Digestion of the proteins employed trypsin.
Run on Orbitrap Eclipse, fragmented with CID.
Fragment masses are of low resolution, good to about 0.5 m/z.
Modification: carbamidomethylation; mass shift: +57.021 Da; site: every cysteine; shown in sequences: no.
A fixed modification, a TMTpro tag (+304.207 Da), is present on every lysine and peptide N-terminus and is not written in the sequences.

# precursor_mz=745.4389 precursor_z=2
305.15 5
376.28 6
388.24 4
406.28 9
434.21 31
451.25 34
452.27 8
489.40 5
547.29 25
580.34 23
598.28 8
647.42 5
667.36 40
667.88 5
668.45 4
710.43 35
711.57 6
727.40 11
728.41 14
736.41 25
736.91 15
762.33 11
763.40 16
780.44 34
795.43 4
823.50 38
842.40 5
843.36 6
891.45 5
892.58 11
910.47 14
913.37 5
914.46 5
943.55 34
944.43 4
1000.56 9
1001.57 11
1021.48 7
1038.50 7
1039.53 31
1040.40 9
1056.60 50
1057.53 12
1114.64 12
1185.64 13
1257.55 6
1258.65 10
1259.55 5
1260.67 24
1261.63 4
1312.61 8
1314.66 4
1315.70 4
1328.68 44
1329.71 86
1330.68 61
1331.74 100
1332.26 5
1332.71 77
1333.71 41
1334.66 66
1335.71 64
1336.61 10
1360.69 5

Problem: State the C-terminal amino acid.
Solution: K, lysine.

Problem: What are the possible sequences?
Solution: ELYLSEK (firm)

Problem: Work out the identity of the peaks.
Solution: a1 at 406.28, b1 at 434.21, y1 at 451.25, y1 isotope at 452.27, b2 at 547.29, y2 at 580.34, y3 at 667.36, b3 at 710.43, b3 isotope at 711.57, precursor-H2O++ at 736.41, y4-NH3 at 763.40, y4 at 780.44, a4 at 795.43, b4 at 823.50, b5-H2O at 892.58, b5 at 910.47, y5 at 943.55, y5 isotope at 944.43, b6-H2O at 1021.48, y6-H2O at 1038.50, b6 at 1039.53, b6 isotope at 1040.40, y6 at 1056.60, y6 isotope at 1057.53

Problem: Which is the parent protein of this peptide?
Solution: Two-component system response regulator (KY5_7549, A0A291QM11), residues 188 to 194; it is shared, with other genes numbering 1.